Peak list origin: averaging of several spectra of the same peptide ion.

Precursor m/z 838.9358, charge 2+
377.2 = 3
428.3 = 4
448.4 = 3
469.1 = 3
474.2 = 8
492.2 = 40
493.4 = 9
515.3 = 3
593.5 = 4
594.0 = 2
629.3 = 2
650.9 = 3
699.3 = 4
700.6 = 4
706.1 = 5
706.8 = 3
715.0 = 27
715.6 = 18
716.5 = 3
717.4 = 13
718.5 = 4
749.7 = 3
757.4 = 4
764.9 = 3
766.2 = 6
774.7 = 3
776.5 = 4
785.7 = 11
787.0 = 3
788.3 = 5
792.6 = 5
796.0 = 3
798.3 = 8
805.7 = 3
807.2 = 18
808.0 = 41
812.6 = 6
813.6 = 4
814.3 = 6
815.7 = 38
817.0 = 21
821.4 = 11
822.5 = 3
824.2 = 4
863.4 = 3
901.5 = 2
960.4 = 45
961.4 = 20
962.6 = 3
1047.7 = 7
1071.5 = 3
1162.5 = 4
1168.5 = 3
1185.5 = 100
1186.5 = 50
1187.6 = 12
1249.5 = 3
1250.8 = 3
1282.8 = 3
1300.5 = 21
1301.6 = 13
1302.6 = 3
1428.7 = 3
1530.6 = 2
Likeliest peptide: TFKDPQPSFNSPIAK
Conf.: 0.99
Mods: none; Chemical formula: C77H117N19O23; Calculated monoisotopic mass: 1675.8570 Da; Matched intensity: 59%; Cleavages seen: 10 of 14; Source protein: Putative glutamine amidotransferase YafJ (yafJ, Q47147); Location: 48-62; Organism: Escherichia coli; Order not fixed by the main ion series: P5-Q6, S8-F9, P12-A14
Identified fragments: y4 (428.3), y5 (515.3), y6 (629.3), y8 (863.4), y9 (960.4), y11 (1185.5), y12 (1300.5), y12++ (650.9), y13 (1428.7), y13++ (715.0), y14++ (788.3), b3 (377.2), b4 (492.2), b6 (717.4), b7 (814.3), b10 (1162.5), b11 (1249.5), b14 (1530.6), y10-NH3 (1071.5), y11-NH3 (1168.5), b4-H2O (474.2), b6-H2O (699.3), b4 isotope (493.4), b6 isotope (718.5), y9 isotope (961.4), y11 isotope (1186.5), y12 isotope (1301.6)

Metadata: Taxon: Escherichia coli. Method used for fragmentation: CID. Low-resolution MS/MS; allow 0.5 m/z on fragment masses.